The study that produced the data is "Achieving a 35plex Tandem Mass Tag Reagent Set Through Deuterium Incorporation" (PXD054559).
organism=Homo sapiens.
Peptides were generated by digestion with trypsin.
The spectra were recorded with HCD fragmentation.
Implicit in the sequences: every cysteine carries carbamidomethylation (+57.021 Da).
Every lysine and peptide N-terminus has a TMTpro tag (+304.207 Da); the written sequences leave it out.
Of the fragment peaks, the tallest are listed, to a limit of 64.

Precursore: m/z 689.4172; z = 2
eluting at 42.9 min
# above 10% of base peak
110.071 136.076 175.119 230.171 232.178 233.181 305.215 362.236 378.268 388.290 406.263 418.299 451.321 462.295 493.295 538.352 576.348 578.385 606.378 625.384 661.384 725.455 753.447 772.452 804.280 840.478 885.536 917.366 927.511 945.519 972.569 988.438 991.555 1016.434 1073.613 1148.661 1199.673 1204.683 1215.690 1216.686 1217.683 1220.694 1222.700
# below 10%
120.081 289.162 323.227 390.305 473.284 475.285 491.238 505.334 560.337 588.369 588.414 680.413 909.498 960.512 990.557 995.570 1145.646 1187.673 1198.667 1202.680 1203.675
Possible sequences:
  TSLFSSK	99%
Modified residues: only the fixed ones; Formula: C50[13C]14H106N10[15N]4O18; Calculated mass: 1376.8161 Da; Explained intensity: 39%; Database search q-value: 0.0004; Observed mass: 1376.820 Da
Assignments: b4 = 753.447 | b3 = 606.378 | y1 = 451.321 | y3 = 625.384 | tag ion = 305.215 | y4 = 772.452 | b1 = 406.263 | b2 = 493.295 | y2 = 538.352 | y6 = 972.569 | b5 = 840.478 | a3 = 578.385 | b6 = 927.511 | a4 = 725.455 | y5 = 885.536 | a1 = 378.268 | b3-H2O = 588.369 | p-H2O^2 = 680.413 | b6-H2O = 909.498 | b2-H2O = 475.285 | imm(F) = 120.081